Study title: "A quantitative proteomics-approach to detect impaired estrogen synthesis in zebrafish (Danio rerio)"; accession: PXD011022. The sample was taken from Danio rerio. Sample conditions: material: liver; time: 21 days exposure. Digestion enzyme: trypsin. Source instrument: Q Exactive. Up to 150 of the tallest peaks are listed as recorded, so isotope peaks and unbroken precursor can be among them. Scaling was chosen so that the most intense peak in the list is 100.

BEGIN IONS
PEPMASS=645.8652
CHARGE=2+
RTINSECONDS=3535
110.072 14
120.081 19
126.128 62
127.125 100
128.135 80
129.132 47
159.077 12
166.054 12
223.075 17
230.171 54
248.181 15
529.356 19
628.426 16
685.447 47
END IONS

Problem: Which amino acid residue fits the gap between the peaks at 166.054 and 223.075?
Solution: The peaks are 57.021 apart, matching glycine (G) with residue mass 57.021.

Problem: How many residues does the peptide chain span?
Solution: A total of 11 residues.

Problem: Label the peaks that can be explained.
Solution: 166.054 (y1+ +M(ox)), 223.075 (y2+ +G), 529.356 (b3+ +(tmt)-VTV), 628.426 (b4+ +V), 685.447 (b5+ +G), 159.077 (y2-CH4SO+), 230.171 (cleaved tag), 126.128 (reporter ion), 127.125 (reporter ion), 128.135 (reporter ion), 129.132 (reporter ion)

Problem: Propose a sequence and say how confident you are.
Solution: (tmt)-VTVVGVGQVGM(ox)
Certainty: confident, 99%
Also possible: -

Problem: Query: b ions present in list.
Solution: b3, b4 and b5.

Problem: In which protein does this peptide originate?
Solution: L-lactate dehydrogenase B-B chain (ldhbb, Q6DGK2), residues 24 to 34.

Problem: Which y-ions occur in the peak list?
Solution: y1 and y2.

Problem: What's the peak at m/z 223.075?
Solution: m/z 223.075 = y2+; the last 2 residues (GM), charge 1+.